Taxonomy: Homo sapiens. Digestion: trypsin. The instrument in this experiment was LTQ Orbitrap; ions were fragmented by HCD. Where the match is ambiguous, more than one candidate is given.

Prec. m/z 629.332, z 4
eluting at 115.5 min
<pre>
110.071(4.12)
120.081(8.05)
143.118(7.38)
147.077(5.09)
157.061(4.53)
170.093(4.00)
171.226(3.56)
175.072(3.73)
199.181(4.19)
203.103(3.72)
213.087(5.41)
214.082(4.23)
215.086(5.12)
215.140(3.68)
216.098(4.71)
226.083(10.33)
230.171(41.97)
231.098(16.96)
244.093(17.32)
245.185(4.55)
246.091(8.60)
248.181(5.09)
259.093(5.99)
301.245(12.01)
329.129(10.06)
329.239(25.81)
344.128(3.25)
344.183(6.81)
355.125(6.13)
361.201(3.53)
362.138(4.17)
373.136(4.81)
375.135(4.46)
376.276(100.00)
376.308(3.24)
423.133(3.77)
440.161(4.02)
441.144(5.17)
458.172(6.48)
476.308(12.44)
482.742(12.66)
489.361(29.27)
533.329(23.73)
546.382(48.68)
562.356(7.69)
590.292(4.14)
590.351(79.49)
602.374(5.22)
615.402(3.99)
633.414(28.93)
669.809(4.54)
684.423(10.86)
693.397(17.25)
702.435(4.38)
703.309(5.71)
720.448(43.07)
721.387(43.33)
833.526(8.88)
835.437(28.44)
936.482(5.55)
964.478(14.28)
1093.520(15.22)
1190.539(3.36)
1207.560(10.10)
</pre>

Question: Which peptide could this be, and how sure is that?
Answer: [TMT6plex]-VFGGMNEENMTELLSSGLK[TMT6plex] - 99%

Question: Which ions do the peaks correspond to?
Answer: imm. F = 120.081, internal SS-CO = 147.077, internal SS-H2O = 157.061, internal SS = 175.072, internal TE-CO = 203.103, internal TE-H2O = 213.087, internal NE-CO = 216.098, internal NE-H2O = 226.083, intact tag = 230.171, internal TE = 231.098, internal NE = 244.093, y2++ = 245.185, internal MN = 246.091, internal EE = 259.093, a1 = 301.245, b1 = 329.239, internal MTE-H2O = 344.128, internal TEL = 344.183, internal NEE-H2O = 355.125, internal MTE = 362.138, internal NEE = 373.136, internal MNE = 375.135, y1 = 376.276, b2 = 476.308, y2 = 489.361, b3 = 533.329, y3 = 546.382, a4 = 562.356, b4 = 590.351, y4-H2O = 615.402, y4 = 633.414, a5 = 693.397, y5-H2O = 702.435, y5 = 720.448, b5 = 721.387, y6 = 833.526, b6 = 835.437, a7 = 936.482, b7 = 964.478, b8 = 1093.520, b9-NH3 = 1190.539, b9 = 1207.560

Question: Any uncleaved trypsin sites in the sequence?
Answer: The peptide contains none.